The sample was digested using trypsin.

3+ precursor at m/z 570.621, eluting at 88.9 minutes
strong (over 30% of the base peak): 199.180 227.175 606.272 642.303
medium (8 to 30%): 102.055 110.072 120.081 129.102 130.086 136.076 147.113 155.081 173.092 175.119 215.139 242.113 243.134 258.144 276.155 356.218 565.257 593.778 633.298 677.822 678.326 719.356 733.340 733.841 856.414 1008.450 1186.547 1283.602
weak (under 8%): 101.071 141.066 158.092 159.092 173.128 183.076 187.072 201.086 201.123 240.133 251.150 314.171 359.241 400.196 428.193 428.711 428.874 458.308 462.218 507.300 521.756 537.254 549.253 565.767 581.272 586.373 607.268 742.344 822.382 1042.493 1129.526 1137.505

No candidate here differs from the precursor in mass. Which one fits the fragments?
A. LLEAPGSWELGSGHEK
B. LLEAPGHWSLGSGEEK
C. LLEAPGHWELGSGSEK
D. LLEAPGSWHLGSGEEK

D, i.e. LLEAPGSWHLGSGEEK. The b and y ions that match come to 16 for A, 16 for B, 12 for C and 19 for D.

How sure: very high, 99%
Peak assignments:
102.055 immonium E
110.072 immonium H
129.102 y1-H2O
130.086 y1-NH3
147.113 y1
155.081 internal PG
159.092 immonium W
173.092 internal EA-CO
183.076 internal EA-H2O
187.072 internal GE
199.180 a2
201.086 internal EA
215.139 internal LE-CO
227.175 b2
242.113 internal PGS
243.134 internal LE
251.150 internal HL
258.144 y2-H2O
276.155 y2
314.171 internal LEA
356.218 b3
428.193 internal PGSW
428.711 y8++
462.218 y4
521.756 y9++
549.253 y5
593.778 y11++
606.272 y6
633.298 y12-H2O++
642.303 y12++
677.822 y13++
678.326 y13++ iso1
719.356 y7
733.340 y14-H2O++
733.841 y14-H2O++ iso1
742.344 y14++
856.414 y8
1042.493 y9
1129.526 y10
1186.547 y11
1283.602 y12